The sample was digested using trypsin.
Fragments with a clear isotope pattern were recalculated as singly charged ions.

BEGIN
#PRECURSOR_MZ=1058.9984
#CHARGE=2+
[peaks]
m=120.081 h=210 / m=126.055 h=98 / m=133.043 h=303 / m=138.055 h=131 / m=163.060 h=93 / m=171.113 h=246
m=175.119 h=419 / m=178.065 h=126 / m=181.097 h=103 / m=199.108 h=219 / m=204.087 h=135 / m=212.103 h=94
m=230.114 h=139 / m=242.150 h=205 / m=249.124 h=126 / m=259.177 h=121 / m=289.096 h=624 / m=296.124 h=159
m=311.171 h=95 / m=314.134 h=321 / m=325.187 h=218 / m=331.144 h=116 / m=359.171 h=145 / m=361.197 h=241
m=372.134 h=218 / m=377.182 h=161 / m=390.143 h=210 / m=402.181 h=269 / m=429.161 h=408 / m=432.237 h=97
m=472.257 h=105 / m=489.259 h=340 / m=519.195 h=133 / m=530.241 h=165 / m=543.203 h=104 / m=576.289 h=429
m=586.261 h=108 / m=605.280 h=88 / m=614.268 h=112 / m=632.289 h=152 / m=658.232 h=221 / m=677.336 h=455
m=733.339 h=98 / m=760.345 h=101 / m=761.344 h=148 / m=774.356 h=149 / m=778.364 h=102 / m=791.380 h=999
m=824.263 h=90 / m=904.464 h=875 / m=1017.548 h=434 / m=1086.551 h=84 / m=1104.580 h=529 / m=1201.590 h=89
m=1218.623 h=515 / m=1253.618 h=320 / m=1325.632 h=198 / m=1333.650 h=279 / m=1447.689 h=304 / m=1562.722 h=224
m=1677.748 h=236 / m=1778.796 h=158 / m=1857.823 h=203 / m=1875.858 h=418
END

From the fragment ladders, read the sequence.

The uncharged mass of the precursor at m/z 1058.9984 (2+) is 2115.982 Da.

y series, reading in from the C-terminus, initial value water plus a proton (19.018):
y1 175.119: +156.101 = R
y2 361.197: +186.078 = W
y3 432.237: +71.040 = A
y4 489.259: +57.022 = G
y5 576.289: +87.030 = S
y6 677.336: +101.047 = T
y7 791.380: +114.044 = N
y8 904.464: +113.084 = L/I
y9 1017.548: +113.084 = L/I
y10 1104.580: +87.032 = S
y11 1218.623: +114.043 = N
y12 1333.650: +115.027 = D
y13 1447.689: +114.039 = N
y14 1562.722: +115.033 = D
y15 1677.748: +115.026 = D
y16 1778.796: +101.048 = T
y17 1875.858: +97.062 = P
Interval from the last y ion to the full peptide (MH+): 241.13 = a gap that could be L/I + Q

From these steps alone: (241.13 Da)PTDDNDNSLLNTSGAWR. Any L could be I.

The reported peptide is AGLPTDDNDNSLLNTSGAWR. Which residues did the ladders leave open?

241.13: AGL, 241.143 by calculation
Peptide mass: 2115.982 Da (calculated).

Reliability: 99%
Peak identities: y1 at 175.12; y2 at 361.20; y3 at 432.24; y4 at 489.26; y5 at 576.29; y6 at 677.34; y7 at 791.38; y8 at 904.46; y9 at 1017.55; y10 at 1104.58; y11 at 1218.62; y12 at 1333.65; y13 at 1447.69; y14 at 1562.72; y15 at 1677.75; y16 at 1778.80; y17 at 1875.86; b3 at 242.15; y7-NH3 at 774.36; y11-NH3 at 1201.59; y17-H2O at 1857.82; int. GL at 171.11; int. PT-H2O at 181.10; int. PT at 199.11; int. PTD-H2O at 296.12; int. PTD at 314.13; int. SGAW at 402.18; int. PTDD at 429.16; int. PTDDN at 543.20; int. PTDDND at 658.23